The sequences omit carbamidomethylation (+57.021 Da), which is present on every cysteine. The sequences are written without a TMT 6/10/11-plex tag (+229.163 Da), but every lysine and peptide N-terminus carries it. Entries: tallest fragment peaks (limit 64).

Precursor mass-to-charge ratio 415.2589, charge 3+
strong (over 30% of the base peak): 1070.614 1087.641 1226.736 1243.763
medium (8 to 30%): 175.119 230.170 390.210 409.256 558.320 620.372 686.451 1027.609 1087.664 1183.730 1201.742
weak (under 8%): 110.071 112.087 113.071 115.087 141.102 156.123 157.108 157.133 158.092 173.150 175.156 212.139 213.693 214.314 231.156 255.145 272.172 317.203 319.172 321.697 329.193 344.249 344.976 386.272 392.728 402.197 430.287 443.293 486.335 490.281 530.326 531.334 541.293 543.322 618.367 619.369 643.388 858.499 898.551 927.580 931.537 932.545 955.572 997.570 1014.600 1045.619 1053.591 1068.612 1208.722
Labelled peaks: 175.119: y1+ +R, 272.172: y2+ +P, 329.193: y3+ +G, 686.451: y4+ +K, 858.499: y6+ +GD, 386.272: b1+ +R, 443.293: b2+ +G, 558.320: b3+ +D, 157.108: y1-H2O+, 158.092: y1-NH3+, 255.145: y2-NH3+, 392.728: y5-NH3++, 541.293: b3-NH3+, 898.551: b4-NH3+, 955.572: b5-NH3+, 530.326: a3+, 409.256: parent-H2O+++, 1243.763: parent+, 112.087: imm. R-NH3, 230.170: whole tag
Assignment: RGDKGPR (prob. 99%)
Formula: C47[13C]8H96N16[15N]2O14 | Precursor error: -1.1 ppm | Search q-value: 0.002 | Species: Homo sapiens | Neutral mass: 1242.755 Da | Residues whose order the peaks leave open: none

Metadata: The sample material stems from Homo sapiens. Recorded for this sample: material: esophageal biopsy; multiplexed: Barrett's esophagus, paired adjacent normal and non-Barrett's control biopsies. The digestion used trypsin. For these measurements the instrument was Q Exactive HF-X. The peak lists were processed by MaxQuant, which moves fragments of known charge to their 1+ m/z.